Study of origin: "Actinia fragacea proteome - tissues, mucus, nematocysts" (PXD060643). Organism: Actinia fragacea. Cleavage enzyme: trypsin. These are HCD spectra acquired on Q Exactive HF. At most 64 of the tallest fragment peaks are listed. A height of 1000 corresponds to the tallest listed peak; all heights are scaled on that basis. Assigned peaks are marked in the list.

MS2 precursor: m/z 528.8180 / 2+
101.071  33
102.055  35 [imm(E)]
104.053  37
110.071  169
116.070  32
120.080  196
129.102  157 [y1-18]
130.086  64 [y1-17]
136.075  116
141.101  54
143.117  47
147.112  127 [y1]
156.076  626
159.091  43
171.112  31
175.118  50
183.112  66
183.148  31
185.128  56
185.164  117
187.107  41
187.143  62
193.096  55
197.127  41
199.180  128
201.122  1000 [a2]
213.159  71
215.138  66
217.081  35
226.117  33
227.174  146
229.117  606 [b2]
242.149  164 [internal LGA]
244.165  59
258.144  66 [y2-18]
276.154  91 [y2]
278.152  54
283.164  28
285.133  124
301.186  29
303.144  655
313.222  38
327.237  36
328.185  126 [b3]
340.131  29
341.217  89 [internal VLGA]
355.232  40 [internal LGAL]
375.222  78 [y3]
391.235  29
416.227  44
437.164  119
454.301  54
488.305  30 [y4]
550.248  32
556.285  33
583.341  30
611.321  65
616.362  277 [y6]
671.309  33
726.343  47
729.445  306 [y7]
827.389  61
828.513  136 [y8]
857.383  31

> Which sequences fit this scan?
DLVLGALVEK
Confidence: near certain

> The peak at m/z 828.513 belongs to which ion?
m/z 828.513, ion y8, the last 8 residues (VLGALVEK), charge 1+.

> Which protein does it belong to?
Uncharacterized protein LOC116287253 isoform X1 (LOC116287253, A0A6P8H2A9, Actinia tenebrosa), residues 1423 to 1432.

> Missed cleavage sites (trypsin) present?
Zero.